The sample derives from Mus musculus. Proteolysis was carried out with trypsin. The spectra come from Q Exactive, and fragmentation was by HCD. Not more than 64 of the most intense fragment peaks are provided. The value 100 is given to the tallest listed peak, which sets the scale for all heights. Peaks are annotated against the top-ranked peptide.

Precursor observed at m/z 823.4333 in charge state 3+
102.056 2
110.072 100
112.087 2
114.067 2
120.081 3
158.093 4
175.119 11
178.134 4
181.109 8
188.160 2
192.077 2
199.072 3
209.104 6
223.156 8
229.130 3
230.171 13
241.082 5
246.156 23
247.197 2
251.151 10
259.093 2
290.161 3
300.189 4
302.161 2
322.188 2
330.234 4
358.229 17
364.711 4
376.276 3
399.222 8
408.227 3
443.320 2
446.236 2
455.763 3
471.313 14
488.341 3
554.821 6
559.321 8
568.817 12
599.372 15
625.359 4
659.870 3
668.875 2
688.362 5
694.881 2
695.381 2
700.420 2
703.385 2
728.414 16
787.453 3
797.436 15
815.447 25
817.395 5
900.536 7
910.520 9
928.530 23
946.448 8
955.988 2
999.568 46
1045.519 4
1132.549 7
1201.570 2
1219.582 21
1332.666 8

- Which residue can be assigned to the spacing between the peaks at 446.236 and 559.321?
  Gap 113.085: leucine or isoleucine (L/I), residue mass 113.084.

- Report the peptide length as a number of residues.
  20 residues.

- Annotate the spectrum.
  - 102.056: immonium E
- 110.072: immonium H
- 112.087: immonium R-NH3
- 158.093: y_1-NH3
- 175.119: y_1
- 181.109: int(AH-CO)
- 209.104: int(AH)
- 223.156: int(HL-CO)
- 229.130: y_2-NH3
- 230.171: whole tag
- 241.082: int(EE-H2O)
- 246.156: y_2
- 251.151: int(HL)
- 259.093: int(EE)
- 322.188: int(LAH)
- 330.234: a_1
- 358.229: b_1
- 443.320: a_2
- 446.236: y_4
- 471.313: b_2
- 559.321: y_5
- 568.817: b_8^2
- 599.372: b_3
- 625.359: b_9^2
- 659.870: b_10-H2O^2
- 668.875: b_10^2
- 688.362: y_6
- 700.420: a_4
- 703.385: b_11-H2O^2
- 728.414: b_4
- 787.453: a_5
- 797.436: b_5-H2O
- 815.447: b_5
- 900.536: a_6
- 910.520: b_6-H2O
- 928.530: b_6
- 946.448: y_8
- 999.568: b_7
- 1045.519: y_9
- 1132.549: y_10
- 1201.570: y_11-H2O
- 1219.582: y_11
- 1332.666: y_12

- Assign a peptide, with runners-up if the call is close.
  {"(tmt)-QLQESLAHLSSVEEELAEAR": 0.99}

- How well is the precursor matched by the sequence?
  The calculated value is m/z 823.4325, and the resulting error is +0.9 ppm.

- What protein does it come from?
  FYVE and coiled-coil domain-containing protein 1 (Fyco1, Q8VDC1), residues 463 to 482.

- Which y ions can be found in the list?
  y1, y2, y4, y5, y6, y8, y9, y10, y11 and y12.

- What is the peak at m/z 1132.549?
  The ion observed at m/z 1132.549 is y_10. It represents the last 10 residues (SVEEELAEAR), charge 1+.